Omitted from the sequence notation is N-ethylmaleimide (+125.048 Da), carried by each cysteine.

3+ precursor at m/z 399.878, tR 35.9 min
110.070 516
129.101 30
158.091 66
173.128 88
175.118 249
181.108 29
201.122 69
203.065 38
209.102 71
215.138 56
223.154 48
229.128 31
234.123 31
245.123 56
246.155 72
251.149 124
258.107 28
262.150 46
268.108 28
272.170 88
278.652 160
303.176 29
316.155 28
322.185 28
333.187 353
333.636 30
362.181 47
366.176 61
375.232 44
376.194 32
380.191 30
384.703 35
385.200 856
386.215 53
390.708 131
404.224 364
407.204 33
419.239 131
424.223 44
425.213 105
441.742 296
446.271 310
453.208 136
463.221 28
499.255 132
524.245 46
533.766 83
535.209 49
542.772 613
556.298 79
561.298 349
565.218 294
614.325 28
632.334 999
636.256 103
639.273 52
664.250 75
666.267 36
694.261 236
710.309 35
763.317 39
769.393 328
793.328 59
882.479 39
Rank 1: LSDLHADALSR
P(correct): 99%
Mods: none
Molecular formula: C50H84N16O18
Calculated mass: 1196.6149 Da
Intensity explained: 66%
Fragment assignments:
175.12  y(1)
262.15  y(2)
375.23  y(3)
446.27  y(4)
561.30  y(5)
632.33  y(6)
769.39  y(7)
385.20  y(7)++
882.48  y(8)
441.74  y(8)++
499.26  y(9)++
542.77  y(10)++
362.18  y(10)+++
201.12  b(2)
158.09  y(1)-NH3
245.12  y(2)-NH3
614.33  y(6)-H2O
376.19  y(7)-H2O++
533.77  y(10)-H2O++
173.13  a(2)
181.11  int HA-CO
203.07  int SD
209.10  int HA
223.15  int LH-CO
251.15  int LH
258.11  int ADA
322.19  int LHA
366.18  int DLH
453.21  int SDLH
110.07  H immonium

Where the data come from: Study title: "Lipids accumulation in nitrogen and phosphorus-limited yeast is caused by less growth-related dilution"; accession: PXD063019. The study's record names Yarrowia lipolytica and Rhodotorula toruloides. The sample: strain: IFO0880; material: cells; method: label-free data-dependent acquisition, Orbitrap Fusion Lumos. Proteins were subjected to digestion with trypsin. Fragmentation = HCD.